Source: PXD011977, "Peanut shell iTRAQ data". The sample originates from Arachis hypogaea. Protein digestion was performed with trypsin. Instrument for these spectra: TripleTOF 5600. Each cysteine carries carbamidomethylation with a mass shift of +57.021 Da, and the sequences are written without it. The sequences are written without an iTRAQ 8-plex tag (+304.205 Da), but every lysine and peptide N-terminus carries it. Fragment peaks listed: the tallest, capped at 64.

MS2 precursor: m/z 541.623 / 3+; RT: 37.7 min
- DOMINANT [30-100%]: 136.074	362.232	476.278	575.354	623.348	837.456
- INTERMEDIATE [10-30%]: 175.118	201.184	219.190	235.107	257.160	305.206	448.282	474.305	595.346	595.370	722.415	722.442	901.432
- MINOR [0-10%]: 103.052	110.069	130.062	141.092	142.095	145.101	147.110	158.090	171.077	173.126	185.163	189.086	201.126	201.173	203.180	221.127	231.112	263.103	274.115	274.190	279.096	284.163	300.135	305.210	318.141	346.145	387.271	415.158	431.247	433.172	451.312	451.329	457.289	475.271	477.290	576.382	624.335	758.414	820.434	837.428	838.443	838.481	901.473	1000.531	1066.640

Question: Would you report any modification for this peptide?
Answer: No, none to report.

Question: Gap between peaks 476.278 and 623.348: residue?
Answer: The distance between the peaks is 147.070, which fits the residue mass of phenylalanine (F), 147.068.

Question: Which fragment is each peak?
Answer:
175.118: y1 +R
274.190: y2 +V
387.271: y3 +L
474.305: y4 +S
575.354: y5 +T
722.415: y6 +F
837.456: y7 +D
362.232: b1 +G
476.278: b2 +N
623.348: b3 +F
901.432: b5 +YD
158.090: y1-NH3
257.160: y2-NH3
820.434: y7-NH3
448.282: a2
595.346: a3
171.077: int TS-H2O
189.086: int TS
235.107: int DF-CO
263.103: int DF
279.096: int YD
136.074: Imm-Y
305.210: intact tag

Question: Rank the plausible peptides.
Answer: {"GNFYDFTSLVR": 0.99}

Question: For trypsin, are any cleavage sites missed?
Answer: No, none.

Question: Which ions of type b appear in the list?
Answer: b1, b2, b3 and b5.